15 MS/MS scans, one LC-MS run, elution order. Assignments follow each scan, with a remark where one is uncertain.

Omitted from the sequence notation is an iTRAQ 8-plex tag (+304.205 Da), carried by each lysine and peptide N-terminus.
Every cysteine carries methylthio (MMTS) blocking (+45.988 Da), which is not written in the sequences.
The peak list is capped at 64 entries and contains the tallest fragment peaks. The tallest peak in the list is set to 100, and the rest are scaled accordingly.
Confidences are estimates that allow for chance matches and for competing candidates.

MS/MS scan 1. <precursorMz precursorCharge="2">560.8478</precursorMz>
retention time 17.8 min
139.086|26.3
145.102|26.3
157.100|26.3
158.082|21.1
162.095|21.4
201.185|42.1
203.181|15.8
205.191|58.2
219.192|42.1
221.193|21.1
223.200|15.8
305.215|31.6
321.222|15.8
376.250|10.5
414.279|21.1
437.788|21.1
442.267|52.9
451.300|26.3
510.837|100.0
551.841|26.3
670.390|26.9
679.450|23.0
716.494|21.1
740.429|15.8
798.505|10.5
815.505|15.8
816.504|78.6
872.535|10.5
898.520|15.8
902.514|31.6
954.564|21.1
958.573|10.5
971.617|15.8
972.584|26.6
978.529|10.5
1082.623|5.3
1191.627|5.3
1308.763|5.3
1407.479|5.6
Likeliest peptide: not identified
Neutral mass: 1119.681 Da

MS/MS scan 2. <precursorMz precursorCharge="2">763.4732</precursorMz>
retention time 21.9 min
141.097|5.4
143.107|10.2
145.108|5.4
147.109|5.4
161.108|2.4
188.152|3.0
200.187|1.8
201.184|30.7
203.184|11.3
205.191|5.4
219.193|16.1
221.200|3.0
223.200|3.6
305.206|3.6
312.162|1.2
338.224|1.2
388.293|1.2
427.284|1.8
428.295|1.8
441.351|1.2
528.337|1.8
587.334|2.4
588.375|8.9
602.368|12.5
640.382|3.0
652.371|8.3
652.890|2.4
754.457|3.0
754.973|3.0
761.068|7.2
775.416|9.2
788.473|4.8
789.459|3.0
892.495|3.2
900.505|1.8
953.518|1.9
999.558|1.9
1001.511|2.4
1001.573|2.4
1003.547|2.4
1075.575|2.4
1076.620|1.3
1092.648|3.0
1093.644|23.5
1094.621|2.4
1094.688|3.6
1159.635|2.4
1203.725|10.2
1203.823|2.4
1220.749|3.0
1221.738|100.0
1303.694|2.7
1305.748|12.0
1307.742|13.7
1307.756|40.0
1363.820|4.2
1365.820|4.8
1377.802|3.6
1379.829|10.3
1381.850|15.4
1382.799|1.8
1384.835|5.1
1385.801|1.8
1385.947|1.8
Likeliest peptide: unknown
Neutral mass: 1524.932 Da

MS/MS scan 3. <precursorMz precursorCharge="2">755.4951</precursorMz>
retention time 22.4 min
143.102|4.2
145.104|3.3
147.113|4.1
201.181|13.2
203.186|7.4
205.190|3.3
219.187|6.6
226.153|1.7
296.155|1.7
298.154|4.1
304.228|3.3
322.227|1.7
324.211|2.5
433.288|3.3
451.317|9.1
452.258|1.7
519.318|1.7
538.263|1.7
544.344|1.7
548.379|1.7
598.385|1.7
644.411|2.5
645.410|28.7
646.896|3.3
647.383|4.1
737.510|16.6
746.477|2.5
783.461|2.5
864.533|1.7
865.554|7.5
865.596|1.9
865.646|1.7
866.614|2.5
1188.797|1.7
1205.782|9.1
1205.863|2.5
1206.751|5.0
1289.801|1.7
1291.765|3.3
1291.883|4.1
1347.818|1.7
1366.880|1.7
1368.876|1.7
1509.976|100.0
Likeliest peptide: unidentified
Neutral mass: 1508.976 Da

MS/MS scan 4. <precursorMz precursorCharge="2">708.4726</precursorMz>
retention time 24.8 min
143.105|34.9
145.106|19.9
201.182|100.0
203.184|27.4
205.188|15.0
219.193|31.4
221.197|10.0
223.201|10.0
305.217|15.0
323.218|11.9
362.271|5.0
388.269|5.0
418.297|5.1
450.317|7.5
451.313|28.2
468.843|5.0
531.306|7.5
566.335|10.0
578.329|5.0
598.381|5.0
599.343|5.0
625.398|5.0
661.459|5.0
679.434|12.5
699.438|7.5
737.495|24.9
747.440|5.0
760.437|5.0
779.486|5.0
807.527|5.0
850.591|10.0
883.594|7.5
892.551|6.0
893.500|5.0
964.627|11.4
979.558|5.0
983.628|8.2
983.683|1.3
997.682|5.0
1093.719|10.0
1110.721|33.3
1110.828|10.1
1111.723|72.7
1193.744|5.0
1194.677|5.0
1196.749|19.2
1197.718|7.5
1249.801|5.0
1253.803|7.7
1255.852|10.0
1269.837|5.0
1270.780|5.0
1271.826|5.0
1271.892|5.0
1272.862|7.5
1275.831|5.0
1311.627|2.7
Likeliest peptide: none found
Neutral mass: 1414.931 Da

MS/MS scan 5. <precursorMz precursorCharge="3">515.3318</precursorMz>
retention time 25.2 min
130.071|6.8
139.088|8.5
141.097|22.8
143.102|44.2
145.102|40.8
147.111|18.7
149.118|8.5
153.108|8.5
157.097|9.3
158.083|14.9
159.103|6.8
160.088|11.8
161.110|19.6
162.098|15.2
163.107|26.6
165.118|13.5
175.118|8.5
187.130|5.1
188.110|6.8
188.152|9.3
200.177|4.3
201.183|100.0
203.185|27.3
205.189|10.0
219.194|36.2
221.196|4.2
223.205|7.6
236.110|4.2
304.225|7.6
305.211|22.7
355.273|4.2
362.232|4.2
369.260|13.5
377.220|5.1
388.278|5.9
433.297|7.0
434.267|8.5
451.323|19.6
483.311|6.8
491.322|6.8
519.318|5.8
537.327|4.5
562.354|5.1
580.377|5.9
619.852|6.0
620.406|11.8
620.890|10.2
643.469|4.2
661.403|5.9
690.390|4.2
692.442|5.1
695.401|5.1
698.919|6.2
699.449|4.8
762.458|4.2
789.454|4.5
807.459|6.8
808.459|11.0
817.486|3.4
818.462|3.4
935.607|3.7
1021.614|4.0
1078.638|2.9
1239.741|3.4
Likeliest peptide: no peptide assigned
Neutral mass: 1542.974 Da

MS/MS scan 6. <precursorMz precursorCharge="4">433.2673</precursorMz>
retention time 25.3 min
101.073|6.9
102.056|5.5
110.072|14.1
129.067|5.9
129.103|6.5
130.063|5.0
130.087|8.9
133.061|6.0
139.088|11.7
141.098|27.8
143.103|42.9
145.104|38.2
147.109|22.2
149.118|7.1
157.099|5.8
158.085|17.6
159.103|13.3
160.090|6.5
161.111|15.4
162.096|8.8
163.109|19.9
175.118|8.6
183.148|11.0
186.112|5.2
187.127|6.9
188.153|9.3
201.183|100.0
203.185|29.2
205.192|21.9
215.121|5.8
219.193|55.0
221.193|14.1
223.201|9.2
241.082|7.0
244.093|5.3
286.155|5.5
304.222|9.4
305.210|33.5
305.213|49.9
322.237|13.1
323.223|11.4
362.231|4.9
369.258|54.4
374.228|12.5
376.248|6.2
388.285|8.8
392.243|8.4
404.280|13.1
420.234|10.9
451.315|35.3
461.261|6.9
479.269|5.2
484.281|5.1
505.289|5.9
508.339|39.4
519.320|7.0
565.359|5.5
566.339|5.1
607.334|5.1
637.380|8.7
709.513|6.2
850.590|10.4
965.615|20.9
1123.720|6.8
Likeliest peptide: KIDQEGK
How sure: 90%
Theoretical neutral mass: 1729.0502 Da | Mass error: -5.8 ppm | Neutral mass: 1729.040 Da | Residues the ladder does not order: none
Fragment annotation: 102.056 [imm(E)] | 305.210 [intact tag] | 369.258 [b1++] | 451.315 [y1] | 508.339 [y2] | 637.380 [y3] | 709.513 [a1] | 850.590 [b2] | 965.615 [b3]

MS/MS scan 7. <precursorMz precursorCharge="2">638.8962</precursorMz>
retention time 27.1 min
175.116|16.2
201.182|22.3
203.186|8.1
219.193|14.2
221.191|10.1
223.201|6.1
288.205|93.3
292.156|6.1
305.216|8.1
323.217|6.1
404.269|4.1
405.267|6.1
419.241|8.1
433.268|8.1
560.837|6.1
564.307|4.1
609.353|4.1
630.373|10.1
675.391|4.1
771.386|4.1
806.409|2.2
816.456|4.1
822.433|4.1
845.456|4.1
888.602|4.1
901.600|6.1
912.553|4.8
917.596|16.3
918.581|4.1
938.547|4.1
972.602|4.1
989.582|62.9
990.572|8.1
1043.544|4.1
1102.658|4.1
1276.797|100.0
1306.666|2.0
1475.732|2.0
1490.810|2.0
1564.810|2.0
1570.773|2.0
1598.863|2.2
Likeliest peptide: none found
Neutral mass: 1275.778 Da

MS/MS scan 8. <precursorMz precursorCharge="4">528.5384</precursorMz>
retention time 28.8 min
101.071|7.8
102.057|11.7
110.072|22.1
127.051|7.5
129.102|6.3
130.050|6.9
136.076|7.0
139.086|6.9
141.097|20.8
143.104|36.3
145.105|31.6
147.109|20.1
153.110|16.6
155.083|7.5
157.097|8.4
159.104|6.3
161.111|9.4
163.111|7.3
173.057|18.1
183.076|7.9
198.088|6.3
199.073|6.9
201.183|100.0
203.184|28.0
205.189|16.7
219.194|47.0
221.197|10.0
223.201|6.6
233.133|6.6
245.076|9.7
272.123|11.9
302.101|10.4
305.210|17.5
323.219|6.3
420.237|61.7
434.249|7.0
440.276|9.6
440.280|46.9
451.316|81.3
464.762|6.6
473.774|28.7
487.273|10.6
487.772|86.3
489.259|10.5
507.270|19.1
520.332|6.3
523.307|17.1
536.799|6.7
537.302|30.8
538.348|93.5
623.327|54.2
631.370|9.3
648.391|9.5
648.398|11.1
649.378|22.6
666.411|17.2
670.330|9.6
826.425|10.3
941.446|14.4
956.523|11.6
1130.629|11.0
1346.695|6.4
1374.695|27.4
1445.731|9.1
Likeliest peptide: unassigned
Neutral mass: 2110.124 Da

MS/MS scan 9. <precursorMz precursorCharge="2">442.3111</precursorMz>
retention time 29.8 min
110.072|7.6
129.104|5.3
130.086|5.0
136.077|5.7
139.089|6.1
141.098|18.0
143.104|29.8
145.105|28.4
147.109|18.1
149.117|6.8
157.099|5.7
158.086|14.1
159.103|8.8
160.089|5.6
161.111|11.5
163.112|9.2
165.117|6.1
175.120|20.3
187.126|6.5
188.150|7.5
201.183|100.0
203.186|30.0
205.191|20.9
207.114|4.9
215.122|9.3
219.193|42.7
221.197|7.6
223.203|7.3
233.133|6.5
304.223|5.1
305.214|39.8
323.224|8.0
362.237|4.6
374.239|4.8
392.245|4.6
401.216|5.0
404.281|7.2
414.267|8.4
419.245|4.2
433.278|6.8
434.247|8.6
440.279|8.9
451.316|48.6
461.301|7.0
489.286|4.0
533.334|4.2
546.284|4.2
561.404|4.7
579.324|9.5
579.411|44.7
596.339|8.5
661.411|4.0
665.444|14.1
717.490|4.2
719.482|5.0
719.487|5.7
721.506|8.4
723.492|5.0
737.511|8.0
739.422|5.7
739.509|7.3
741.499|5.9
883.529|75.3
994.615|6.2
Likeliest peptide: unidentified
Neutral mass: 882.608 Da

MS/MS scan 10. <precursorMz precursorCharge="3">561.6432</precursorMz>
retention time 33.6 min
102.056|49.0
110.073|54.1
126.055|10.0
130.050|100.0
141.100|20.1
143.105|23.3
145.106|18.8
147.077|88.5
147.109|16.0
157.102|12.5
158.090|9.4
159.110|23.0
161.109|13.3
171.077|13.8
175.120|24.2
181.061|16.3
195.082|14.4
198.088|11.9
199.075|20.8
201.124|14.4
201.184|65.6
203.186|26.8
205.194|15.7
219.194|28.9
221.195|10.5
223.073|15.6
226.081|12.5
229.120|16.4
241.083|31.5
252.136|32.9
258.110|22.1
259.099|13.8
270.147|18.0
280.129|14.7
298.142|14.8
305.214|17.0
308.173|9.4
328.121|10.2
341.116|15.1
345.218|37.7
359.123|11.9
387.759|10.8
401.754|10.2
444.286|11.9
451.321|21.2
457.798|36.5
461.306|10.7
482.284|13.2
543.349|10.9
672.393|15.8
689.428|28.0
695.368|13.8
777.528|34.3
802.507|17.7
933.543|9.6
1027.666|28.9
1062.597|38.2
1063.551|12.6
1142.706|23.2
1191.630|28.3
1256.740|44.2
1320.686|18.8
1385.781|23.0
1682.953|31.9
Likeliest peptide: RLDLMM[Oxidation]NVNTR
How sure: 30%
Neutral mass: 1681.908 Da
Fragment annotation: 158.090 [y1-NH3] | 175.120 [y1] | 305.214 [intact tag] | 345.218 [b3++] | 401.754 [b4++] | 461.306 [b1] | 672.393 [b3-NH3] | 689.428 [b3] | 695.368 [b9-H2O++] | 802.507 [b4] | 933.543 [b5] | 1063.551 [b6-NH3]

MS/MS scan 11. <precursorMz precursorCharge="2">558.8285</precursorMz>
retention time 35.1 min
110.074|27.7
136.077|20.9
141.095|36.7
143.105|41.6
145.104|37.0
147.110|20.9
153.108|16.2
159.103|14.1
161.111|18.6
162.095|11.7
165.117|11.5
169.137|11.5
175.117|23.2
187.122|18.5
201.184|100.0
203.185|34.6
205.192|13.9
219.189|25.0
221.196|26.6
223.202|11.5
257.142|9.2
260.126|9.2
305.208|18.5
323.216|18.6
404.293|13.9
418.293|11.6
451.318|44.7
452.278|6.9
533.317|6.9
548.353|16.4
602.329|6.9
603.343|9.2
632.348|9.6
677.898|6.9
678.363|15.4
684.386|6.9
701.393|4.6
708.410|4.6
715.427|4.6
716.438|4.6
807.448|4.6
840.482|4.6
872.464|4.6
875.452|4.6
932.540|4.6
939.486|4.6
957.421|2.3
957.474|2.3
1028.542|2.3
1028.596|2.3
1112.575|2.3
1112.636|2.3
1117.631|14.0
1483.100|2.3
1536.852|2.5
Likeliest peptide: unknown
Neutral mass: 1115.642 Da

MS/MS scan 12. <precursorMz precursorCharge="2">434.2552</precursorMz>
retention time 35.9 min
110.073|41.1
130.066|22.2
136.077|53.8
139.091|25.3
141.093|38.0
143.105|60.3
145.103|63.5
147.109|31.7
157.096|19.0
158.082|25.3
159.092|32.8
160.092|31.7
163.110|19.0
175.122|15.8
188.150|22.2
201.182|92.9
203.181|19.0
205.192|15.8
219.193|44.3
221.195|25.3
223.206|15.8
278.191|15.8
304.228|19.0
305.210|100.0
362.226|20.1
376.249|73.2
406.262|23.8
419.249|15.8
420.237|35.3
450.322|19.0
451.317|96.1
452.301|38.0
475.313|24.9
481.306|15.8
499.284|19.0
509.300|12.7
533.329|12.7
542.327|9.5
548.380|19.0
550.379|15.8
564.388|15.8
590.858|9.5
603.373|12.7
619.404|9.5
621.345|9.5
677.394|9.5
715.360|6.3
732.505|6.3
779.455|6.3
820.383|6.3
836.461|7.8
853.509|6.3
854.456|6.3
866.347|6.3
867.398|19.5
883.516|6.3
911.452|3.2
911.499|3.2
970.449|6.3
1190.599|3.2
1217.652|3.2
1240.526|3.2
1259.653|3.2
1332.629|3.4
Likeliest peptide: unassigned
Neutral mass: 866.496 Da

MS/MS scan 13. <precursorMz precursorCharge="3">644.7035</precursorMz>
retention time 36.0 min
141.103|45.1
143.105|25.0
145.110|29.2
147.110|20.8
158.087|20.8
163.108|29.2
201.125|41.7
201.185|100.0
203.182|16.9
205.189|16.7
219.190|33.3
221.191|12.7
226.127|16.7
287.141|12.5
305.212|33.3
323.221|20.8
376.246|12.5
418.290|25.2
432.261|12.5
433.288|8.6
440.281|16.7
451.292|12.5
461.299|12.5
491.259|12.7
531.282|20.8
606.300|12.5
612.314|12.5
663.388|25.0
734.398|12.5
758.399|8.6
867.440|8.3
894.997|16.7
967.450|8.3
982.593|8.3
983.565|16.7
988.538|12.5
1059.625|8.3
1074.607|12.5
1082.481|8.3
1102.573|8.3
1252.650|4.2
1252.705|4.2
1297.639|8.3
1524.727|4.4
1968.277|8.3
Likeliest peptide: none found
Neutral mass: 1931.089 Da

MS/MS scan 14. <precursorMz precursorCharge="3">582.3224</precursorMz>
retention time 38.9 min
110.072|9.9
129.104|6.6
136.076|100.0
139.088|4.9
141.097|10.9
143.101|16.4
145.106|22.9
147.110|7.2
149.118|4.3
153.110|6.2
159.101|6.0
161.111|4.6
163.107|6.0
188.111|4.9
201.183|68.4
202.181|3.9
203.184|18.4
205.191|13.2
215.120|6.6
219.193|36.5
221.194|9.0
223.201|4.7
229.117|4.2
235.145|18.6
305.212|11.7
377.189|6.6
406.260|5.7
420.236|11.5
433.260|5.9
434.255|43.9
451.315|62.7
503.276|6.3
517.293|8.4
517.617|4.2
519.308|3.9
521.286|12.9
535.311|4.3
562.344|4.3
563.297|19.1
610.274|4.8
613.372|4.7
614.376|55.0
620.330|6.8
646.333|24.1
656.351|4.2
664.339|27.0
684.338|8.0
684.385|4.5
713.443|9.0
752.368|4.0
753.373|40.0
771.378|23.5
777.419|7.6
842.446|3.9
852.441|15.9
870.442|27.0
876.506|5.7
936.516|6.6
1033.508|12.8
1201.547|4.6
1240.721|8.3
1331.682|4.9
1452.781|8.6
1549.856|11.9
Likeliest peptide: ETELELQM[Oxidation]K
How sure: 40%
Neutral mass: 1743.945 Da
Fragment annotation: 305.212 [intact tag] | 406.260 [a1] | 434.255 [b1] | 451.315 [y1] | 517.293 [b2-H2O] | 535.311 [b2] | 646.333 [b3-H2O] | 656.351 [y8++] | 664.339 [b3] | 777.419 [b4]

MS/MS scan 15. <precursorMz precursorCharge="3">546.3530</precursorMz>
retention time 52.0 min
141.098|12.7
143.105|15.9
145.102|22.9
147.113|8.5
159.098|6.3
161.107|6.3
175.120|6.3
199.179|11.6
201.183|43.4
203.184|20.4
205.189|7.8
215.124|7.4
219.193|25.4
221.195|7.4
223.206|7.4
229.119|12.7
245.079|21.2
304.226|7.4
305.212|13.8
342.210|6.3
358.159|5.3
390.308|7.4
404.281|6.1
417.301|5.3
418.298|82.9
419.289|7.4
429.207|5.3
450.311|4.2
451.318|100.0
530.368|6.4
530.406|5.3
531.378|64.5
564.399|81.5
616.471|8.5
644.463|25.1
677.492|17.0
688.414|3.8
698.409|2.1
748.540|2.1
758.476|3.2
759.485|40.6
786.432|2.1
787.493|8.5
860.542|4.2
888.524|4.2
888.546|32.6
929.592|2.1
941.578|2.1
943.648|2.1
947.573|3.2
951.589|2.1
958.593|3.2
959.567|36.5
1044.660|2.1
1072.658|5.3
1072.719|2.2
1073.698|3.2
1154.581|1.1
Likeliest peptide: LLIDEAILK with an M+1 precursor
How sure: 90%
Theoretical neutral mass: 1635.0432 Da | Neutral mass: 1636.037 Da (M+1 peak) | Residues the ladder does not order: none
Fragment annotation: 229.119 [ID internal] | 305.212 [intact tag] | 358.159 [IDE internal] | 390.308 [a1] | 418.298 [b1] | 451.318 [y1] | 531.378 [b2] | 564.399 [y2] | 616.471 [a3] | 644.463 [b3] | 677.492 [y3] | 759.485 [b4] | 860.542 [y5-NH3] | 888.524 [b5] | 941.578 [b6-H2O] | 959.567 [b6] | 1044.660 [a7] | 1072.658 [b7]

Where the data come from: organism=Homo sapiens. Experimental condition: strain: Calu-3; material: cells. The peptides come from proteins digested with trypsin. Instrument of acquisition: TripleTOF 5600.